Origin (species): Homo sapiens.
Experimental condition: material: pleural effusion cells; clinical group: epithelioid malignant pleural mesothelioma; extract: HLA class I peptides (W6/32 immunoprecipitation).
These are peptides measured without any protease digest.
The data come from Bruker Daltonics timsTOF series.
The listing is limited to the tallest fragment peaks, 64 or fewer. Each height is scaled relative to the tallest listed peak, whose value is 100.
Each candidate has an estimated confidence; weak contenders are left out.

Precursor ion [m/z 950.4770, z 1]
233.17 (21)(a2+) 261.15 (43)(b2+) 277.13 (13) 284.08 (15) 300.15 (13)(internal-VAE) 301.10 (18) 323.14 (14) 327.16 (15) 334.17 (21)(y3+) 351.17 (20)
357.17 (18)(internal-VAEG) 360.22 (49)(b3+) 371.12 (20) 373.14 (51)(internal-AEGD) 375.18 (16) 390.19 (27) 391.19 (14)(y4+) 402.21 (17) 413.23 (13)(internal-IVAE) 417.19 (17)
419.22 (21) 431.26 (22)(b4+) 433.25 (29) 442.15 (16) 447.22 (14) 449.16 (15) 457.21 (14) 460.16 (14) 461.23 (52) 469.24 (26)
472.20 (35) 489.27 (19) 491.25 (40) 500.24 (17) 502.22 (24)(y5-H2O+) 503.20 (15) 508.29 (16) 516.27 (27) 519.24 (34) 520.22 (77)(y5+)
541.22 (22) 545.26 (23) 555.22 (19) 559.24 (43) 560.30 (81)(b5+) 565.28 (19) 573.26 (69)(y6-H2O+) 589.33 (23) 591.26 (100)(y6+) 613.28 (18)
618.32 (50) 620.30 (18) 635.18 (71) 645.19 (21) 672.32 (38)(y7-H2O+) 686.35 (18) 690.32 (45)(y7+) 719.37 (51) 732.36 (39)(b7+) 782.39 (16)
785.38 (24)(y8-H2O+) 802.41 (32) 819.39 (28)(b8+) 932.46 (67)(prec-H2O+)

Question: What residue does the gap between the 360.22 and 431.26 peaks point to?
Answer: They sit 71.04 apart, and that matches alanine (A) (residue mass 71.04).

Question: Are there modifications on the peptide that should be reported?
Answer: Negative.

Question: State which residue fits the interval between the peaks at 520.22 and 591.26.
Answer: The observed gap, 71.04, agrees with the residue mass of alanine (A), 71.04.

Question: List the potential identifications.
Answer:
1. FIVAEGDSL	secure

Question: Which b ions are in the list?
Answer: b2, b3, b4, b5, b7 and b8.

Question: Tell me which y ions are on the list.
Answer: y3, y4, y5, y6 and y7.